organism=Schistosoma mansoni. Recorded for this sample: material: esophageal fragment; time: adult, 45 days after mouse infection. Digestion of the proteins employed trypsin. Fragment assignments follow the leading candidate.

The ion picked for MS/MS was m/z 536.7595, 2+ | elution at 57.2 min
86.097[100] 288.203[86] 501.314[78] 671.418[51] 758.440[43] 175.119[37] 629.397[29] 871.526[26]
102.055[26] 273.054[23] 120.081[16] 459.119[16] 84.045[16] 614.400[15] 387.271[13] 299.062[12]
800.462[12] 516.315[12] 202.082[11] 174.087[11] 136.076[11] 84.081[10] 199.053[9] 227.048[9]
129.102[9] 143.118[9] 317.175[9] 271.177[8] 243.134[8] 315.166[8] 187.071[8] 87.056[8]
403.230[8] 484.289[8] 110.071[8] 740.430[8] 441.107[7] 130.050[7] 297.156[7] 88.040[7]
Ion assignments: 175.119 is y1 +R, 288.203 is y2 +L, 387.271 is y3 +V, 501.314 is y4 +N, 614.400 is y5 +I, 671.418 is y6 +G, 800.462 is y7 +E, 273.054 is b2 +C[Pyro-carbamidomethyl]E, 459.119 is b4 +EG, 271.177 is y2-NH3, 484.289 is y4-NH3, 441.107 is b4-H2O, 187.071 is internal-EG, 84.045 is E-H2O immonium, 86.097 is L/I immonium, 87.056 is N immonium, 102.055 is E immonium
Assignment: C[Pyro-carbamidomethyl]EEGINVLR
Certainty: 75%
Other contenders: anything else (confidence 25%)